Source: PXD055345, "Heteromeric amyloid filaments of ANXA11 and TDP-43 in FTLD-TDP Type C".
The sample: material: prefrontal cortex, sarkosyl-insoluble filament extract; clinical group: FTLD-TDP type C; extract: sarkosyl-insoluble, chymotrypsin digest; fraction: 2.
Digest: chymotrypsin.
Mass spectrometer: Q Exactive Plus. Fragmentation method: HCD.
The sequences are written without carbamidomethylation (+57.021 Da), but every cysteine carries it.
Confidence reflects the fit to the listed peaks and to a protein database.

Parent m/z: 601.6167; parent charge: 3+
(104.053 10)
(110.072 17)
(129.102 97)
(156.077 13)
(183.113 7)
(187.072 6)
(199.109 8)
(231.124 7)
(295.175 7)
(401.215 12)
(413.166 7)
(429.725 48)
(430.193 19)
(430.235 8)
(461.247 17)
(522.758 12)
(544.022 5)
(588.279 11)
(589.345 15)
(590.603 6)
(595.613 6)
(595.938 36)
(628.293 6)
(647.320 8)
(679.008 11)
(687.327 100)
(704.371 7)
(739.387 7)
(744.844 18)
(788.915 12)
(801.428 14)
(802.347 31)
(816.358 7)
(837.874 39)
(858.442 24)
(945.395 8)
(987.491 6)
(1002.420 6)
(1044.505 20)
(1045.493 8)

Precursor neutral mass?
Multiplying (m/z − 1.00728) by 3 gives a neutral mass of 1801.828 Da.

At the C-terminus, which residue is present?
Glutamine, Q.

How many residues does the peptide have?
Residues: 17.

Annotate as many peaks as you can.
104.053	imm. M
183.113	b(2)-NH3
187.072	int(AD)
199.109	int(PT)
231.124	y(4)++
295.175	y(5)++
401.215	y(7)++
413.166	b(4)-NH3
429.725	y(8)++
430.193	b(4)
461.247	y(4)
522.758	y(10)++
588.279	y(11)++
589.345	y(5)
595.613	parent-H2O+++
595.938	parent-NH3+++
628.293	b(6)
687.327	y(13)++
704.371	y(6)
744.844	y(14)++
801.428	y(7)
802.347	y(15)++
816.358	b(8)
837.874	y(16)++
858.442	y(8)
945.395	b(9)
987.491	y(9)
1002.420	b(10)
1044.505	y(10)

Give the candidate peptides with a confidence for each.
  KADDPTMGEGPDKARSQ (0.99)